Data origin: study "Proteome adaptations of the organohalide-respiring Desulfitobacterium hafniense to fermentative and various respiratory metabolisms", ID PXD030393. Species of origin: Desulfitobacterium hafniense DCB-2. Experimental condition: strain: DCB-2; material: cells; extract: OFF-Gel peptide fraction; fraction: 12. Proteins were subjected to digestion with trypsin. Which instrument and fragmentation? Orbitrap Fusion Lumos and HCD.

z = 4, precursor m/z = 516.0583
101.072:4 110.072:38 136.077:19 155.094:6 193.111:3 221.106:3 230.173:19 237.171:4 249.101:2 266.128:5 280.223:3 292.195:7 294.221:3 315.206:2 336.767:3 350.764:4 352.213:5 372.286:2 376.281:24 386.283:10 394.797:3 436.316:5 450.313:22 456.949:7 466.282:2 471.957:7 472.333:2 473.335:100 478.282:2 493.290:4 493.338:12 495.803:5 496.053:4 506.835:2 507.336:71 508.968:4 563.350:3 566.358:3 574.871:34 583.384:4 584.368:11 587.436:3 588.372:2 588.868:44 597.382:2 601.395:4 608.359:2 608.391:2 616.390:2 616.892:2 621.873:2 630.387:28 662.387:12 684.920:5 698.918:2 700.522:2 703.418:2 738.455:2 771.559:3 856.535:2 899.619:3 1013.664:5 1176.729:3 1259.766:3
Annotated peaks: 376.281: y_1, 473.335: y_2, 237.171: y_2²⁺, 601.395: y_3, 738.455: y_4, 587.436: b_1, 294.221: b_1²⁺, 700.522: b_2, 350.764: b_2²⁺, 771.559: b_3, 386.283: b_3²⁺, 899.619: b_4, 450.313: b_4²⁺, 1013.664: b_5, 507.336: b_5²⁺, 1176.729: b_6, 588.868: b_6²⁺, 662.387: b_7²⁺, 583.384: y_3-H2O, 584.368: y_3-NH3, 1259.766: b_7-CH4SO, 266.128: internal-HQ, 101.072: Q immonium, 110.072: H immonium, 136.077: Y immonium, 230.173: whole tag
Candidates, best first:
1. (tmt)-K(tmt)LAQNYM(ox)HQPK(tmt): 99%
Formula: C84[13C]12H156N21[15N]3O23S
Monoisotopic mass: 2060.1810 Da
Cleavages seen: 10 of 10
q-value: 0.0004
Protein match: ATP-dependent RNA helicase CshA (Dhaf_3118, B8G080)
Location: 197-207
Taxon: Desulfitobacterium hafniense
Stretches of unproven order: none